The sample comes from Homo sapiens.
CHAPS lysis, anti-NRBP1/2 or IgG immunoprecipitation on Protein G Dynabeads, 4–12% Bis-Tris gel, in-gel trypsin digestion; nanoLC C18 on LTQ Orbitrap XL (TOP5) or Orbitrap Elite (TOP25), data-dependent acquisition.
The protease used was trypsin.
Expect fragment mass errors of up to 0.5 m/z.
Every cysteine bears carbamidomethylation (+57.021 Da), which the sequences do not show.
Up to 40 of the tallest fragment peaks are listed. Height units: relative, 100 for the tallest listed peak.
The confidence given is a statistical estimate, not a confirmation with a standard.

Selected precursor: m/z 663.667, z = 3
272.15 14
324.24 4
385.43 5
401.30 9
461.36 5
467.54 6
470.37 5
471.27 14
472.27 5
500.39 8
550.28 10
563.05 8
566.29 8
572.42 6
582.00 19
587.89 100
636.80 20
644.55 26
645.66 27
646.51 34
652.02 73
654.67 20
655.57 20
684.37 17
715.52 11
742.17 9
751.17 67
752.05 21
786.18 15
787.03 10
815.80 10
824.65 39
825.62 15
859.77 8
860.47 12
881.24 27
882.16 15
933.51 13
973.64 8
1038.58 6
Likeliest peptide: EVIM(+15.99)GRPGTVW(+31.99)TNVEPR
Posterior probability: 85%
Lower-ranked matches: none close
Monoisotopic mass: 1987.9786 Da | Backbone bonds with an ion: 9 of 16 | Source protein: Protein capicua homolog (CIC, Q96RK0) | Position in protein: 923-939 | Protein's organism: Homo sapiens | Neutral mass: 1987.979 Da
Peak assignments:
272.15,y2
401.30,y3
500.39,y4
715.52,y6
933.51,y7
467.54,y7++
644.55,y11++
751.17,y13++
824.65,y14++
550.28,y14+++
881.24,y15++
587.89,y15+++
859.77,b15++
742.17,y13-H2O++
324.24,b3-H2O
471.27,b4-H2O
684.37,b6-H2O
470.37,b9-H2O++
1038.58,b10-H2O
786.18,b14-H2O++
461.36,a4
472.27,b4-H2O M+1